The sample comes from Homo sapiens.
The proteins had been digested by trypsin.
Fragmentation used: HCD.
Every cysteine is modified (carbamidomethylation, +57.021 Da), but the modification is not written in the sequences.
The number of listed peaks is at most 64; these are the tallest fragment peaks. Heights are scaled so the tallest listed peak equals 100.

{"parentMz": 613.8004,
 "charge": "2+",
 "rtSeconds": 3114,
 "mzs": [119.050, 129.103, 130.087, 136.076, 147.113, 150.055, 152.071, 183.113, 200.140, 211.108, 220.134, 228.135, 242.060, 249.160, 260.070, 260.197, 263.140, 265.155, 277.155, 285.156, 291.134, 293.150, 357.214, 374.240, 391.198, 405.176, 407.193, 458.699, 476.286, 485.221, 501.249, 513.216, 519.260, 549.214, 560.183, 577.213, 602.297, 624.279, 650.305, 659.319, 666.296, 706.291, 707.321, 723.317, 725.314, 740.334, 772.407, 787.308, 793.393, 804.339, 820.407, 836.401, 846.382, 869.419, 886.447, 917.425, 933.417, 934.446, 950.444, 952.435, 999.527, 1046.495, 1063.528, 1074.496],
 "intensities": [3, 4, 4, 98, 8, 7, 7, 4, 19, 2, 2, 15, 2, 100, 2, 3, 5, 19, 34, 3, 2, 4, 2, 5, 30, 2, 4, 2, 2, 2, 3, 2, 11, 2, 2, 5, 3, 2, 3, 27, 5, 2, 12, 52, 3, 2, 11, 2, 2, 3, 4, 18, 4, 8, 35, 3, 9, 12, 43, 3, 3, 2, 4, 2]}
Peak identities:
ion	m/z
y1 +K	147.113
y2 +I	260.197
y5 +MCN(+0.98)	666.296
y6 +G	723.317
y7 +L	836.401
y8 +N	950.444
y9 +L	1063.528
b2 +YL	277.155
b3 +N	391.198
y1-H2O	129.103
y1-NH3	130.087
y3-H2O	357.214
y6-NH3	706.291
y8-NH3	933.417
y9-NH3	1046.495
a2	249.160
int. LN-CO	200.140
int. LN	228.135
int. NLG	285.156
imm(Y)	136.076
Candidate peptides:
  YLNLGMCN(+0.98)IK [moderate]
  YLNLGMCN(+0.98)LK [very low]